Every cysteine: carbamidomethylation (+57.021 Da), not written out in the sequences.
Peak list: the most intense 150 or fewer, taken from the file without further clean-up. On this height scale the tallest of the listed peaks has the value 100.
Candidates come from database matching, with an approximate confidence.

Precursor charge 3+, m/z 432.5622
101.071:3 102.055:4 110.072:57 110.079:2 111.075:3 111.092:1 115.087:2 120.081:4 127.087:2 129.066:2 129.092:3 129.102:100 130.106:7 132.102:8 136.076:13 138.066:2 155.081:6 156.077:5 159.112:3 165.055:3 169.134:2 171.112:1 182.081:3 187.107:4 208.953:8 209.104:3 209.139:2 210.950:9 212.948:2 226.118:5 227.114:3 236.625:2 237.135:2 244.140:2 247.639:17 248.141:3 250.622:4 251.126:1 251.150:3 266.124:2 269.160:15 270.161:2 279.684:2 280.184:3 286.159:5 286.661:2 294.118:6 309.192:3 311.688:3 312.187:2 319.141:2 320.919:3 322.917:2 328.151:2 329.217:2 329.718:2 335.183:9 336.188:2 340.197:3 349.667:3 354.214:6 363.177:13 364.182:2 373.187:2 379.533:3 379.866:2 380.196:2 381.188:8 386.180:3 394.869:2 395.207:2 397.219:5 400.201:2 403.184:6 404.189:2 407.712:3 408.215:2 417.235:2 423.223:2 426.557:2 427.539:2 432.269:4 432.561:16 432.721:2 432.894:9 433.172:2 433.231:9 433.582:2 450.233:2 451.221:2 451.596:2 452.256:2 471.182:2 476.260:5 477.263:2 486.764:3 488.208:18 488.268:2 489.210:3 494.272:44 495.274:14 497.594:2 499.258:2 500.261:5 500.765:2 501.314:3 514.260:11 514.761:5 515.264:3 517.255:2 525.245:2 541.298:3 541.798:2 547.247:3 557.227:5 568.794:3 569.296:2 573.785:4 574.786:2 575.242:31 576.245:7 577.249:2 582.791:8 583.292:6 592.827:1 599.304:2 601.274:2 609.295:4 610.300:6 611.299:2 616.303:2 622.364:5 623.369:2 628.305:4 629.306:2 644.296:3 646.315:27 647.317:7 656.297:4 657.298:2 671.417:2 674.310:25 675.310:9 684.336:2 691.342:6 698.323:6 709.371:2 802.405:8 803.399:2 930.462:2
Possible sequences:
1) SREDSVKPGAHL: 0.99
Theoretical neutral mass: 1294.6630 Da; Error: +1.4 ppm; Explained intensity: 56%; Protein: Heterogeneous nuclear ribonucleoprotein A3 (HNRNPA3, P51991); Order not fixed by the main ion series: S1-R2
What each peak is:
y1 132.102
y2 269.160
y3 340.197
y4 397.219
y5 494.272
y5²⁺ 247.639
y6 622.364
y6²⁺ 311.688
b2 244.140
b3 373.187
b4 488.208
b5 575.242
b6 674.310
b7 802.405
b8²⁺ 450.233
b10²⁺ 514.260
b11²⁺ 582.791
y2-H2O 251.150
b2-NH3 227.114
b4-NH3 471.182
b5-H2O 557.227
b6-H2O 656.297
b11-H2O²⁺ 573.785
a5 547.247
a6 646.315
p-H2O³⁺ 426.557
p³⁺ 432.561
int GA-CO 101.071
int PG-CO 127.087
int GA 129.066
int PG 155.081
int SV-CO 159.112
int SV 187.107
int AH 209.104
int PGA 226.118
int GAH 266.124
int KPGA 354.214
int PGAH 363.177
imm E 102.055
imm H 110.072
imm H+i 111.075
y5²⁺+i 248.141
y2+i 270.161
y6²⁺+i 312.187
int PGAH+i 364.182
p³⁺+i 432.894
p³⁺+2i 433.231
b4+i 489.210
y5+i 495.274
b10²⁺+i 514.761
b10²⁺+2i 515.264
b5+i 576.245
b5+2i 577.249
b11²⁺+i 583.292
y6+i 623.369
a6+i 647.317
b6-H2O+i 657.298
b6+i 675.310

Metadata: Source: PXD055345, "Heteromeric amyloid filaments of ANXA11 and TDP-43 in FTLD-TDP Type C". Biological source: Homo sapiens. Recorded for this sample: material: prefrontal cortex, sarkosyl-insoluble filament extract; clinical group: FTLD-TDP type C; extract: sarkosyl-insoluble, chymotrypsin digest; fraction: 2. Enzyme used for proteolysis: chymotrypsin. Mass spectrometer: Q Exactive Plus. Fragmentation method: HCD.